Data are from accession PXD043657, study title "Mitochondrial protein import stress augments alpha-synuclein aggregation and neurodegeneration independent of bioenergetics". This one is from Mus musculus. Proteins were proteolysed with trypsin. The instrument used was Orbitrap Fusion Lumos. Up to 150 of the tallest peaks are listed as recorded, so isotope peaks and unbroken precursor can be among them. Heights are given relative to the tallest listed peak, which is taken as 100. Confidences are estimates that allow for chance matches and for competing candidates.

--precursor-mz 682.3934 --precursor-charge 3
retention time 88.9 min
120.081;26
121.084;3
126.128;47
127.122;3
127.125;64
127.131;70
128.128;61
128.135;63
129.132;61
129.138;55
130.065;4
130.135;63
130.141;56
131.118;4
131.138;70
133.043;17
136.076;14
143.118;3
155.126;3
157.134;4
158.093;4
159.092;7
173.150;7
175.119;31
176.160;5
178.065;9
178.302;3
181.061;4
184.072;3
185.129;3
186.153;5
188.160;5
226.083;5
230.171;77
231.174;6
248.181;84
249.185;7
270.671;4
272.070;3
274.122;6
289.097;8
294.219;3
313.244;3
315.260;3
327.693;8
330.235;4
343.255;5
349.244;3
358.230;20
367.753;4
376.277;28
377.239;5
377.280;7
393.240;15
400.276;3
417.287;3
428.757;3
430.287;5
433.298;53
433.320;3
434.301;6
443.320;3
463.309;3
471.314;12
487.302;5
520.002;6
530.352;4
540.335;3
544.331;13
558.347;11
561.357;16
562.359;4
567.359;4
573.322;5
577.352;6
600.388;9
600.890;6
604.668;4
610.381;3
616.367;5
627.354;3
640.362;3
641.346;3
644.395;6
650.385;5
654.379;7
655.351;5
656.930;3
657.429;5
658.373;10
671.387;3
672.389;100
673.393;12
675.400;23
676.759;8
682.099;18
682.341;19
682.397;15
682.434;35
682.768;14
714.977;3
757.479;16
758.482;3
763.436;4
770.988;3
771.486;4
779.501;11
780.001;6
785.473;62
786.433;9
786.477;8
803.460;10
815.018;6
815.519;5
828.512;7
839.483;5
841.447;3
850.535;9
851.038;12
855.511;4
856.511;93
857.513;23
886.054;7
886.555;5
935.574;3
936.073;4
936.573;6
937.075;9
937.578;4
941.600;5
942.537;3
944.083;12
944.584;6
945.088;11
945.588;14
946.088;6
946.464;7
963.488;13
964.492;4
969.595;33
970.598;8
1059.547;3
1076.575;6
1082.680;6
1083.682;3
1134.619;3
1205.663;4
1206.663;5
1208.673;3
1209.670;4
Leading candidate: [TMT6plex]-QLSNLALLC[Carbamidomethyl]QNQGK[TMT6plex]
Conf.: 0.99
Modified residues: a TMT 6/10/11-plex tag on the N-terminus, carbamidomethylation on C9 and a TMT 6/10/11-plex tag on K14 | Elemental formula: C82[13C]8H155N23[15N]2O26S | Error: +3.8 ppm | Bonds covered: 13 of 13 | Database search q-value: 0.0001 | Neutral mass: 2044.158 Da | Residues whose order the peaks leave open: none
Annotated peaks: 126.128 (reporter), 127.122 (reporter), 127.125 (reporter), 127.131 (reporter), 128.128 (reporter), 128.135 (reporter), 129.132 (reporter), 129.138 (reporter), 130.135 (reporter), 130.141 (reporter), 131.138 (reporter), 133.043 (imm C(cam)), 157.134 (int. LA-CO), 185.129 (int. LA), 230.171 (cleaved tag), 231.174 (cleaved tag isotope), 274.122 (int. LC[Carbamidomethyl]), 289.097 (int. C[Carbamidomethyl]Q), 330.235 (a1), 358.230 (b1), 376.277 (y1), 377.280 (y1 isotope), 433.298 (y2), 434.301 (y2 isotope), 443.320 (a2), 471.314 (b2), 530.352 (a3), 540.335 (b3-H2O), 544.331 (y3-NH3), 558.347 (b3), 561.357 (y3), 562.359 (y3 isotope), 644.395 (a4), 654.379 (b4-H2O), 658.373 (y4-NH3), 672.389 (b4), 673.393 (b4 isotope), 675.400 (y4), 682.397 (prec+++), 757.479 (a5), 758.482 (a5 isotope), 785.473 (b5), 786.433 (y5-NH3), 786.477 (b5 isotope), 803.460 (y5), 828.512 (a6), 839.483 (b6-NH3), 856.511 (b6), 857.513 (b6 isotope), 941.600 (a7), 946.464 (y6-NH3), 963.488 (y6), 964.492 (y6 isotope), 969.595 (b7), 970.598 (b7 isotope), 1059.547 (y7-NH3), 1076.575 (y7), 1082.680 (b8), 1083.682 (b8 isotope)